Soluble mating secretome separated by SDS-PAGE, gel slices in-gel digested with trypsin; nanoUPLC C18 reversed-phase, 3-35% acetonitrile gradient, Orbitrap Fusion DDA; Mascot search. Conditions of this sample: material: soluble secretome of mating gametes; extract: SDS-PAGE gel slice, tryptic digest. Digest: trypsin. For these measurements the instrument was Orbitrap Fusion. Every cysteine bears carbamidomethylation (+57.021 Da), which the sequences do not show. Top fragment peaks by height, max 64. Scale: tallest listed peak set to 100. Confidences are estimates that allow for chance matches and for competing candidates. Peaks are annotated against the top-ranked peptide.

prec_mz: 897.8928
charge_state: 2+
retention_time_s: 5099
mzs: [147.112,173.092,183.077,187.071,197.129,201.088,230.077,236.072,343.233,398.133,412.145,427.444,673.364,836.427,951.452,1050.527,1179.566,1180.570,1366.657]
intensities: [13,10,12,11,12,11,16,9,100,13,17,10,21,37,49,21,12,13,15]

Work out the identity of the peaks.
| m/z | ion |
|---|---|
| 147.112 | y1 +K |
| 343.233 | y3 +PV |
| 673.364 | y6 +GSW |
| 836.427 | y7 +Y |
| 951.452 | y8 +D |
| 1050.527 | y9 +V |
| 1179.566 | y10 +E |
| 201.088 | b2 +EA |
| 183.077 | b2-H2O |
| 412.145 | b5-H2O |
| 173.092 | a2 |
| 187.071 | int GE |
| 197.129 | int PV |
| 230.077 | int GGD |
| 1180.570 | y10 M+1 |

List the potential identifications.
EAGGDGEEVDYGSWPVK (prob. 0.99)

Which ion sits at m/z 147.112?
The peak at m/z 147.112 belongs to y1, i.e. the last residue (K), charge 1+.

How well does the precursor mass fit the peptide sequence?
The calculated m/z comes out at 897.8945, for an error of -1.9 ppm.

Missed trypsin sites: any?
No missed cleavages.